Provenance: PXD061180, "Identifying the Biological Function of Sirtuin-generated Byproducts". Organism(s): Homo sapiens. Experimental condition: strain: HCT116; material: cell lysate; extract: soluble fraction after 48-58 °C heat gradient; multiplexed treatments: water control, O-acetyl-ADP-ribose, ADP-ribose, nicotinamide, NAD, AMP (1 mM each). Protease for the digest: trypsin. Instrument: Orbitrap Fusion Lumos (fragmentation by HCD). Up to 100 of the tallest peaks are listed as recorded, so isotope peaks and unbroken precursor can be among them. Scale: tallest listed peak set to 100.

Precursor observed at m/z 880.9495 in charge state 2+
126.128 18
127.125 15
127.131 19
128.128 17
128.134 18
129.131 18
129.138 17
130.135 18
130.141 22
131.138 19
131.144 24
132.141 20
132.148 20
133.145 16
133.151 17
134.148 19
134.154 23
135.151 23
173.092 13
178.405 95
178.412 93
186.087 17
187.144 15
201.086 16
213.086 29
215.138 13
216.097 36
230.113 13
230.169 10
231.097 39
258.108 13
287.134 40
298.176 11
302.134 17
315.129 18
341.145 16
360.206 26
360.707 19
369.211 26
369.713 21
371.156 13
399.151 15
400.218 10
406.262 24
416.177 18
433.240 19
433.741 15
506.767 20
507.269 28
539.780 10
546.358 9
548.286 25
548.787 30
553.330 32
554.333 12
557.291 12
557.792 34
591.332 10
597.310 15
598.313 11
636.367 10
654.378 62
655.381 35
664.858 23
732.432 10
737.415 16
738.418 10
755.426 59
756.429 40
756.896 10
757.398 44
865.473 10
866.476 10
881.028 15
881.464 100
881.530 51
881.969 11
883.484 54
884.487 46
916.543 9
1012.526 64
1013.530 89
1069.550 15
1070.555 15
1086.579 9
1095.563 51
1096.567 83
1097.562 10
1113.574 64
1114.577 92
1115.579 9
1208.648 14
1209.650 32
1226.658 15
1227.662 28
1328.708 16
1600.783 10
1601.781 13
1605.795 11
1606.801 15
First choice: (+304.21)-TFTTQETITNAET, probability 0.99
Monoisotopic mass: 1759.8801 Da
Source protein: Glucose-6-phosphate isomerase (GPI, P06744)
Protein positions: 212-224
Observed mass: 1759.884 Da
Peak identities: 126.128 = reporter ion | 127.125 = reporter ion | 127.131 = reporter ion | 128.128 = reporter ion | 128.134 = reporter ion | 129.131 = reporter ion | 129.138 = reporter ion | 130.135 = reporter ion | 130.141 = reporter ion | 131.138 = reporter ion | 131.144 = reporter ion | 132.141 = reporter ion | 132.148 = reporter ion | 133.145 = reporter ion | 133.151 = reporter ion | 134.148 = reporter ion | 134.154 = reporter ion | 135.151 = reporter ion | 231.097 = y(2)-H2O | 287.134 = internal-TNA | 302.134 = y(3)-H2O | 315.129 = internal-NAE | 400.218 = internal-ITNA | 406.262 = b(1) | 416.177 = y(4)-H2O | 553.330 = b(2) | 554.333 = b(2)+i | 636.367 = b(3)-H2O | 654.378 = b(3) | 655.381 = b(3)+i | 737.415 = b(4)-H2O | 738.418 = b(4)-H2O+i | 755.426 = b(4) | 756.429 = b(4)+i | 865.473 = b(5)-H2O | 866.476 = b(5)-H2O+i | 883.484 = b(5) | 884.487 = b(5)+i | 1012.526 = b(6) | 1095.563 = b(7)-H2O | 1113.574 = b(7) | 1208.648 = b(8)-H2O | 1226.658 = b(8)